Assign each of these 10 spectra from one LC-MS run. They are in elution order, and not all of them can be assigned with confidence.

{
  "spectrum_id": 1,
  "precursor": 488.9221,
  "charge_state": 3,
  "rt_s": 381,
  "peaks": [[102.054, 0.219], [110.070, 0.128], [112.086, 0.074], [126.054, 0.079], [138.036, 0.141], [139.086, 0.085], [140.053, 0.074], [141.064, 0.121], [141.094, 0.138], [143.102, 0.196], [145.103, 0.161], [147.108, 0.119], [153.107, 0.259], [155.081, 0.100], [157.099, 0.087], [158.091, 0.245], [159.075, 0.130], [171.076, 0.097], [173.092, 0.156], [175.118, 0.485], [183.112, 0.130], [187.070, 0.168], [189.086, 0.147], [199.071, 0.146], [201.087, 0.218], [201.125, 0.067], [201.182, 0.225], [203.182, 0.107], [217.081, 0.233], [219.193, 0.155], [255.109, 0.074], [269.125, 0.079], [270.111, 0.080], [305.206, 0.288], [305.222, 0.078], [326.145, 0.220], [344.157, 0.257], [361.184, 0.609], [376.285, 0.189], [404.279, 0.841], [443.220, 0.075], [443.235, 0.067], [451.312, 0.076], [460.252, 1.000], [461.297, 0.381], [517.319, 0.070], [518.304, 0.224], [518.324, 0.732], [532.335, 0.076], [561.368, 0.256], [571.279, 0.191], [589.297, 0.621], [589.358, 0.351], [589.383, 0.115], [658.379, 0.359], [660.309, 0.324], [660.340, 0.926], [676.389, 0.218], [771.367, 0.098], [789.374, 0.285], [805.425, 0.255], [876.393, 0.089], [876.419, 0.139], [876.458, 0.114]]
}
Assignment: (+304.21)-VGGASEAEVGER
P(correct): 0.99
Explained intensity: 71%
Backbone bonds with an ion: 10 of 11
Fragment annotation: 102.054 imm E, 112.086 imm R-NH3, 141.064 int AS-H2O, 158.091 y1-NH3+, 159.075 int AS, 173.092 int EA-CO, 175.118 y1+, 187.070 int GE, 189.086 int SE-CO, 199.071 int SE-H2O, 201.087 int EA, 217.081 int SE, 344.157 y3-NH3+, 361.184 y3+, 376.285 a1+, 404.279 b1+, 443.220 y4-NH3+, 460.252 y4+, 461.297 b2+, 518.324 b3+, 561.368 a4+, 571.279 y5-H2O+, 589.297 y5+, 589.358 b4+, 658.379 b5-H2O+, 660.340 y6+, 676.389 b5+, 771.367 y7-H2O+, 789.374 y7+, 805.425 b6+, 876.419 y8+, 876.458 b7+

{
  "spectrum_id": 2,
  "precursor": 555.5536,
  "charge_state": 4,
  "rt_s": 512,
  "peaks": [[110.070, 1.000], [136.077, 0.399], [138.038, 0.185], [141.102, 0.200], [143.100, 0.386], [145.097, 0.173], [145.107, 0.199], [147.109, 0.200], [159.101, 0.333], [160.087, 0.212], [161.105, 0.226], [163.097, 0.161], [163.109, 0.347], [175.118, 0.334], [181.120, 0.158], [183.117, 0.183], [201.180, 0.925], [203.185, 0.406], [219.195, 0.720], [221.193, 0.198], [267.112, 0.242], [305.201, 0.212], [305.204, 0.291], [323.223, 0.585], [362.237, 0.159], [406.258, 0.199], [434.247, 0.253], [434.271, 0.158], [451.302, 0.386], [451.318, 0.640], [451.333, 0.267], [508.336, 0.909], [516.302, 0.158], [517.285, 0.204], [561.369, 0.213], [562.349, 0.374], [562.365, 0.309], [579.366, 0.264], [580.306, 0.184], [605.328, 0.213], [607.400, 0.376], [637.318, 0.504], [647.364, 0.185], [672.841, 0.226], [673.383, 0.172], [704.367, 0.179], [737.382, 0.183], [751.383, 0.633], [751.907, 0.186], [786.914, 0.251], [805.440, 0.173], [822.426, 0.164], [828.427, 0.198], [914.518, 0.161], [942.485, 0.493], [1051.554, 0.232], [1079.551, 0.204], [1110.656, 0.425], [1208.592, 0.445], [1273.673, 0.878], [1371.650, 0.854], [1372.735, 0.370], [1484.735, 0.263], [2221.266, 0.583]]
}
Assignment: (+304.21)-EGNVTHHEYIQVGK(+304.21)
P(correct): 0.99
Explained intensity: 31%
Backbone bonds with an ion: 11 of 13
Fragment annotation: 110.070 imm H, 136.077 imm Y, 406.258 a1+, 434.247 b1+, 451.318 y1+, 508.336 y2+, 605.328 b3+, 607.400 y3+, 805.440 b5+, 942.485 b6+, 1051.554 a7+, 1079.551 b7+, 1208.592 b8+, 1371.650 b9+, 1484.735 b10+

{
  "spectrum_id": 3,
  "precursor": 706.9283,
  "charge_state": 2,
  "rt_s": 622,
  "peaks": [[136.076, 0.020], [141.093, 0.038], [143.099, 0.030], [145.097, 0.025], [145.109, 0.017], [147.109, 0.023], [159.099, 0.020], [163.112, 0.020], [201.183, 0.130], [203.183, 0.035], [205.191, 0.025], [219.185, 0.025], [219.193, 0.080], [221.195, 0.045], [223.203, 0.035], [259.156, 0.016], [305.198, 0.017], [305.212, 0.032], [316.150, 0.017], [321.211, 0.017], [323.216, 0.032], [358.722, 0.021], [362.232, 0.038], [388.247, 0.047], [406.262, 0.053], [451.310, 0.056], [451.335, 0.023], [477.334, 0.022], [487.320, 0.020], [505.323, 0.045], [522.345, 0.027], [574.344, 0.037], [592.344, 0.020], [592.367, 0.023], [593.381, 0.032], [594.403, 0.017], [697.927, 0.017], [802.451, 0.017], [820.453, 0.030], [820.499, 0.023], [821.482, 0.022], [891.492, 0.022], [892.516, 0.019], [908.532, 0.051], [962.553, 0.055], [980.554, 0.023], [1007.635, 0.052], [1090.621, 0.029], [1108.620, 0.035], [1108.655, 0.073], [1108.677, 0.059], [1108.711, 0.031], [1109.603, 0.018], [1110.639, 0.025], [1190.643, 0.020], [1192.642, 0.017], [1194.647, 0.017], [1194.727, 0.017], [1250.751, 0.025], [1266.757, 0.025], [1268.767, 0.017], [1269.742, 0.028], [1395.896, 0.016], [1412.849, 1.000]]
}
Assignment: (+304.21)-TVSLDAAK(+304.21)
P(correct): 0.99
Explained intensity: 53%
Backbone bonds with an ion: 6 of 7
Fragment annotation: 305.212 intact tag, 406.262 b1+, 451.310 y1+, 477.334 a2+, 487.320 b2-H2O+, 505.323 b2+, 522.345 y2+, 574.344 b3-H2O+, 592.367 b3+, 593.381 y3+, 697.927 p-H2O++, 802.451 b5-H2O+, 820.453 b5+, 821.482 y5+, 891.492 b6+, 908.532 y6+, 962.553 b7+, 1412.849 p+

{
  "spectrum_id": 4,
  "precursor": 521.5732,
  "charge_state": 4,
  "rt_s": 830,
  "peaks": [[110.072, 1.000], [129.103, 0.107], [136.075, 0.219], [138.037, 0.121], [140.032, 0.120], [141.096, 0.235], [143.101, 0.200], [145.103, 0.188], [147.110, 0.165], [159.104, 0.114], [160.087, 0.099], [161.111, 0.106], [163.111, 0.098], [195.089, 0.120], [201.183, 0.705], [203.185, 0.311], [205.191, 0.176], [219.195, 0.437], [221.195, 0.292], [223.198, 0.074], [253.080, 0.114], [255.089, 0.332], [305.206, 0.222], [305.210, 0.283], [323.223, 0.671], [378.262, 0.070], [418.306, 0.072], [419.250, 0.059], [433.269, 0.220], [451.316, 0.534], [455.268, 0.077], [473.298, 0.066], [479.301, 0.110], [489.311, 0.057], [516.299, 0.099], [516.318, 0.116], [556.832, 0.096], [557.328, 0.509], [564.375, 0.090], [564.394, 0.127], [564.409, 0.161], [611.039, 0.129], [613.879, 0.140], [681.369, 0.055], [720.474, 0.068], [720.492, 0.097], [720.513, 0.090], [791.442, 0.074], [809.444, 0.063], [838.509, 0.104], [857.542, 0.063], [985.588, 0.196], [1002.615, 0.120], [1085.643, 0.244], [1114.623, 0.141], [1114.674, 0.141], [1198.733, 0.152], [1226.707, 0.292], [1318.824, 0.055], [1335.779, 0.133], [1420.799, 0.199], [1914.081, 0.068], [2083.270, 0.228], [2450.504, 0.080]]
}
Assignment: (+304.21)-GLFSRLEIAEIVK(+304.21)
P(correct): 0.60
Fragment annotation: 305.210 intact tag, 433.269 b5++, 451.316 y1+, 1420.799 b10+, 2083.270 p+

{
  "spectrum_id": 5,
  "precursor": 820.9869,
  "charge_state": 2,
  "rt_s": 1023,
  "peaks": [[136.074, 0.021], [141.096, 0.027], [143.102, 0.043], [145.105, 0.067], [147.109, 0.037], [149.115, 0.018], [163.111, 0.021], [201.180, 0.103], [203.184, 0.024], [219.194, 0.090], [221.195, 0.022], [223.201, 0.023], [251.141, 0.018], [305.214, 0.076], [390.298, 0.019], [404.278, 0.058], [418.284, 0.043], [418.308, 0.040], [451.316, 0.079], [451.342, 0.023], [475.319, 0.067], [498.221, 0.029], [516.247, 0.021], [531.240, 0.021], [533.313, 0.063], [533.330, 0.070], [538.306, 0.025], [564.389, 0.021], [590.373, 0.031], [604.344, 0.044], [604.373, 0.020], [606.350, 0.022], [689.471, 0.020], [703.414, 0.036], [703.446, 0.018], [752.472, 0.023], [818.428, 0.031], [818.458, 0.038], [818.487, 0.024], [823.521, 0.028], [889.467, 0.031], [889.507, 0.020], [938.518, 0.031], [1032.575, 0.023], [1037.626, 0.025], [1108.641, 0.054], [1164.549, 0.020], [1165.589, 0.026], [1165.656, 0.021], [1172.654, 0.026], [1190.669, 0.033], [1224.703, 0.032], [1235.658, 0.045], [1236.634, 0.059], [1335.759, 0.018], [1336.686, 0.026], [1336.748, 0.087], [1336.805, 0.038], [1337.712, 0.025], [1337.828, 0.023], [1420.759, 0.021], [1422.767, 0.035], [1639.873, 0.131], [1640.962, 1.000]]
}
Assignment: (+304.21)-IDAVDASTIK(+304.21)
P(correct): 0.90
Explained intensity: 44%
Backbone bonds with an ion: 5 of 9
Fragment annotation: 305.214 intact tag, 390.298 a1+, 451.316 y1+, 533.330 b2+, 752.472 y4+, 818.458 b5+, 823.521 y5+, 889.507 b6+, 1037.626 y7+, 1108.641 y8+, 1172.654 b9-H2O+, 1190.669 b9+, 1640.962 p+

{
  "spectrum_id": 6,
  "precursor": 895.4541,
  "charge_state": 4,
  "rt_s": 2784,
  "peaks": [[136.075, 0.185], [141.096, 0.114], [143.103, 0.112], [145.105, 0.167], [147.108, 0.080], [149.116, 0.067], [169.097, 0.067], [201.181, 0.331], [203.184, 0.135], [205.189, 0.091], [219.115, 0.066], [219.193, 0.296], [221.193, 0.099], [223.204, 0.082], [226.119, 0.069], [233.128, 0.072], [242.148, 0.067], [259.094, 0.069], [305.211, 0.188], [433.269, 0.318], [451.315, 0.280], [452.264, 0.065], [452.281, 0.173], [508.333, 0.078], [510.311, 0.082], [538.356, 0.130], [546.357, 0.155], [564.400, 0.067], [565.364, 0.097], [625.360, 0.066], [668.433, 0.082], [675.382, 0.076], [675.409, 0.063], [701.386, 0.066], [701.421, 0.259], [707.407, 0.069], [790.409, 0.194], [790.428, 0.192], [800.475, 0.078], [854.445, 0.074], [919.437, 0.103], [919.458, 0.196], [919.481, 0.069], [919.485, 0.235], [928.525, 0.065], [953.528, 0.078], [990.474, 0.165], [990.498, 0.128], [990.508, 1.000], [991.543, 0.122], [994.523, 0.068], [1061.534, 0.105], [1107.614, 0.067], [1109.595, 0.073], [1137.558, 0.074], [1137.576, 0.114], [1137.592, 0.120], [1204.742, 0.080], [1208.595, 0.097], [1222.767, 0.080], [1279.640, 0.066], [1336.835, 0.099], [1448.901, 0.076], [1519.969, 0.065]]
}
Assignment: (+304.21)-QIEDEAFAAAGGSAASDDDGIEILQVYSK(+304.21)
P(correct): 0.99
Explained intensity: 40%
Backbone bonds with an ion: 14 of 28
Fragment annotation: 136.075 imm Y, 305.211 intact tag, 433.269 b1+, 451.315 y1+, 538.356 y2+, 546.357 b2+, 675.409 b3+, 701.421 y3+, 790.428 b4+, 800.475 y4+, 919.458 b5+, 928.525 y5+, 990.508 b6+, 1137.576 b7+, 1208.595 b8+, 1279.640 b9+

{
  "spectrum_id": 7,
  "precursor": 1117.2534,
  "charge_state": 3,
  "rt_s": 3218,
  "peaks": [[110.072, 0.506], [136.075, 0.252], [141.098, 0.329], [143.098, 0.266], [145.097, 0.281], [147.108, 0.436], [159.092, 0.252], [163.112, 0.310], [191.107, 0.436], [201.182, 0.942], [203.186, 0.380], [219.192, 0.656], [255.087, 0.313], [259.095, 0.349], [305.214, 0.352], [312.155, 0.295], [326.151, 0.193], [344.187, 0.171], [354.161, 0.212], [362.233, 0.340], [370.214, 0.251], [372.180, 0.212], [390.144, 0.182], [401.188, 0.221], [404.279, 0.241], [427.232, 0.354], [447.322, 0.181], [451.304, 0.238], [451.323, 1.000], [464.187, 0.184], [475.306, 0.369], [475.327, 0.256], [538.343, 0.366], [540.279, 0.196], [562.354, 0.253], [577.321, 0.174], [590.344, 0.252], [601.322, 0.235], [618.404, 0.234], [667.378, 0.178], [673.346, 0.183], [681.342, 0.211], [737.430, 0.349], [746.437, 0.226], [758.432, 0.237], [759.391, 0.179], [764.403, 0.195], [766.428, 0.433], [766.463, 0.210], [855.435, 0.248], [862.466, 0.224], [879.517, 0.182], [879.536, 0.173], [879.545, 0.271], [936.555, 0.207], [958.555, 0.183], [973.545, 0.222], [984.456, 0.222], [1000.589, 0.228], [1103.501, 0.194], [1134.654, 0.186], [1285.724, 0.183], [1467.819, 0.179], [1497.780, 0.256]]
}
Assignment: (+304.21)-GISGFLGESLLTSHLESLTMDDQYK(+304.21)
P(correct): 0.90
Explained intensity: 24%
Backbone bonds with an ion: 8 of 24
Fragment annotation: 110.072 imm H, 136.075 imm Y, 305.214 intact tag, 326.151 int TSH, 362.233 b1+, 447.322 a2+, 451.323 y1+, 475.327 b2+, 562.354 b3+, 766.428 b5+, 879.517 b6+, 936.555 b7+, 973.545 b16++

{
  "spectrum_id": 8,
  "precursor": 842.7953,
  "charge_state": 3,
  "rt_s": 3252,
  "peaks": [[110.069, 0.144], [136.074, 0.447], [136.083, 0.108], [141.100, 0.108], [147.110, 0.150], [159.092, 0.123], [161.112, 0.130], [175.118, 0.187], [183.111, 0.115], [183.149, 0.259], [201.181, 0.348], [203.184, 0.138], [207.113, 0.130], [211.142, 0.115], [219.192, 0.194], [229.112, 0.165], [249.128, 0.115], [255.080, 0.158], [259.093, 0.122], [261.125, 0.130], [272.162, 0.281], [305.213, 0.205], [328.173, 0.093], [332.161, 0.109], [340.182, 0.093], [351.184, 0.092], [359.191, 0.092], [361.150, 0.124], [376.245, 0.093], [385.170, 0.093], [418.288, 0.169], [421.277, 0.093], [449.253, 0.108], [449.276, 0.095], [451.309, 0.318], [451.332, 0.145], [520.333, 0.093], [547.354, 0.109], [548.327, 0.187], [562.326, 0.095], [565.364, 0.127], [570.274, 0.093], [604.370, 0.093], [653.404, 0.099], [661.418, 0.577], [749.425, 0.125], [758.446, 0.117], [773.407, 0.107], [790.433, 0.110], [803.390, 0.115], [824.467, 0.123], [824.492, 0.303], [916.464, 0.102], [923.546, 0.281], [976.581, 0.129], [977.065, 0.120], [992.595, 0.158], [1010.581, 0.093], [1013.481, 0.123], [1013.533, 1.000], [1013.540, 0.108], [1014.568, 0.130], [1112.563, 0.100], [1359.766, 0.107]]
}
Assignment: (+304.21)-GSVLYVSFGSLVPLEEEQIR
P(correct): 0.90
Explained intensity: 35%
Backbone bonds with an ion: 9 of 19
Fragment annotation: 136.074 imm Y, 175.118 y1+, 305.213 intact tag, 421.277 a2+, 520.333 a3+, 548.327 b3+, 661.418 b4+, 803.390 y6+, 824.492 b5+, 916.464 y7+, 923.546 b6+, 1010.581 b7+, 1013.533 y8+

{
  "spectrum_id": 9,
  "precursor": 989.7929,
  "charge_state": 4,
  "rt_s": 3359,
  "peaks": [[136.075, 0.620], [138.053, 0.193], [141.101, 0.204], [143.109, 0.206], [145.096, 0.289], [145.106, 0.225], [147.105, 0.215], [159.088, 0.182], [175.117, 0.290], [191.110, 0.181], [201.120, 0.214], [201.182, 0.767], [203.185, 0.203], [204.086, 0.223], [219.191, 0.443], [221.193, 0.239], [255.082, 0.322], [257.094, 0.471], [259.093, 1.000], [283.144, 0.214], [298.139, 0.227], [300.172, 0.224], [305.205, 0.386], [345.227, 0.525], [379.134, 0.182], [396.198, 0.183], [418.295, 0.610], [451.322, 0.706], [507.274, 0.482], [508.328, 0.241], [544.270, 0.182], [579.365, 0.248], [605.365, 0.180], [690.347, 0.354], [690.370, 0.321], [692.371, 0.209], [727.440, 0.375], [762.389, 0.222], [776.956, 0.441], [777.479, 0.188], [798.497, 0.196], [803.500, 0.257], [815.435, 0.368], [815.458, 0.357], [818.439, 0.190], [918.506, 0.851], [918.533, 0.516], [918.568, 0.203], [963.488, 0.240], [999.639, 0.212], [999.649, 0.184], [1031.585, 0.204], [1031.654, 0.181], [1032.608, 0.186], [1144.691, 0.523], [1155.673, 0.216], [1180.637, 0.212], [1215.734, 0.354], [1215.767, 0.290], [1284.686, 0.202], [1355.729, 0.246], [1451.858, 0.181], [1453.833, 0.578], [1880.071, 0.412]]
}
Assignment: (+304.21)-K(+304.21)VYPELDVVGGNVVTMYQAENLIQAGVDGLR
P(correct): 0.90
Explained intensity: 22%
Backbone bonds with an ion: 10 of 30
Fragment annotation: 136.075 imm Y, 175.117 y1+, 345.227 y3+, 727.440 b7++, 776.956 b8++, 815.435 y8+, 999.649 b3+, 1155.673 b16++, 1284.686 y12+, 1355.729 y13+, 1453.833 b7+, 1880.071 b12+

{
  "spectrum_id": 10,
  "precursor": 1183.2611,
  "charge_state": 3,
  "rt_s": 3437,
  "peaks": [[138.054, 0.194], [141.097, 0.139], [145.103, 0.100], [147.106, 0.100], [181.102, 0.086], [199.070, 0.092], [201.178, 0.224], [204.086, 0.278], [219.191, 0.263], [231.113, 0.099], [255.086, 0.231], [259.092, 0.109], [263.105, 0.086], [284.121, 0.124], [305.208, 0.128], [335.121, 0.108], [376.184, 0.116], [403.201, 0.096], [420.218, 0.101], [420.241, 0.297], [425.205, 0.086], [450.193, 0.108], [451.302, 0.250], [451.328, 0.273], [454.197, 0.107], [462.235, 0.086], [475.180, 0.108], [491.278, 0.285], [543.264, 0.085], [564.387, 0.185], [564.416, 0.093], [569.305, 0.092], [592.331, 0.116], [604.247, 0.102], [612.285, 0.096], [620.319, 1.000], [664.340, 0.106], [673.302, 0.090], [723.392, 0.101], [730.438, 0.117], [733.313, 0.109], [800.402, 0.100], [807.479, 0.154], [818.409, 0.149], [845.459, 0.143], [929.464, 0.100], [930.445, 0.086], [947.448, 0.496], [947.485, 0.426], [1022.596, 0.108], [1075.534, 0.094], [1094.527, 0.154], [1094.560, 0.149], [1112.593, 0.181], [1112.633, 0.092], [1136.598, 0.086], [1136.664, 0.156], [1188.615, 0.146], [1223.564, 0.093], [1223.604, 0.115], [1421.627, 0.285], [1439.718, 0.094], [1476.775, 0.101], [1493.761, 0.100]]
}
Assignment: (+304.21)-DAEPTEFEESVGQALFDLENTNQDLK(+304.21)
P(correct): 0.90
Explained intensity: 38%
Backbone bonds with an ion: 11 of 25
Fragment annotation: 305.208 intact tag, 376.184 int LFD, 420.241 b1+, 491.278 b2+, 592.331 a3+, 620.319 b3+, 800.402 b5-H2O+, 807.479 y4+, 818.409 b5+, 929.464 b6-H2O+, 947.448 b6+, 1022.596 y6+, 1094.527 b7+, 1136.598 y7+, 1223.564 b8+, 1421.627 b10-H2O+, 1476.775 y10-NH3+, 1493.761 y10+

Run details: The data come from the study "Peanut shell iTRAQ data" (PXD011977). The sample material stems from Arachis hypogaea. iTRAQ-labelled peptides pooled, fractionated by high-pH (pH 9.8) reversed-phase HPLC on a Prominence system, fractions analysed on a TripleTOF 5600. Enzyme used for proteolysis: trypsin. Which instrument? TripleTOF 5600.